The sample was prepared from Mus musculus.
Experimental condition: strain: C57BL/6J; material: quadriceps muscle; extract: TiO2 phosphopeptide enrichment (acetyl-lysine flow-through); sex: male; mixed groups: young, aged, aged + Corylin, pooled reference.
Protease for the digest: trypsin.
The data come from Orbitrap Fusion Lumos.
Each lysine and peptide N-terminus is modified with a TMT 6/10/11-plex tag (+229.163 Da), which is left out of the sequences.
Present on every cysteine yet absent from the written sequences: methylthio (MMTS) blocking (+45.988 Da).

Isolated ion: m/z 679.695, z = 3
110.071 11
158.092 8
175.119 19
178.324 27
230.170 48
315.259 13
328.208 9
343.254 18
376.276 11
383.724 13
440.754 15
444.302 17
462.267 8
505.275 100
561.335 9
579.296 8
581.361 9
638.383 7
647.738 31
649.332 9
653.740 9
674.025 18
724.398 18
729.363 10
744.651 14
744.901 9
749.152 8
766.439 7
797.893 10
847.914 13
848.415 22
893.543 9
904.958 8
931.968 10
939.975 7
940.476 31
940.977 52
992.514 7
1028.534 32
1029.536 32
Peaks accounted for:
175.119,y1
462.267,y4
561.335,y5
724.398,y6
440.754,y7++
505.275,y8++
847.914,y14++
343.254,b1
444.302,b2
581.361,b3
638.383,b4
766.439,b5
383.724,b5++
1028.534,b7
579.296,b8++
158.092,y1-NH3
992.514,y8-NH3
315.259,a1
674.025,p-NH3+++
110.071,imm(H)
230.170,intact tag
848.415,y14++ iso1
1029.536,b7 iso1
Suggested sequence: ITHGQFDERYVLSSR, 99%
Modified residues: only the fixed ones; Calculated mass: 2036.0642 Da; Bonds covered: 11 of 14; Organism: Mus musculus; Observed mass: 2036.063 Da; Stretches of unproven order: F6-D7, L12-S14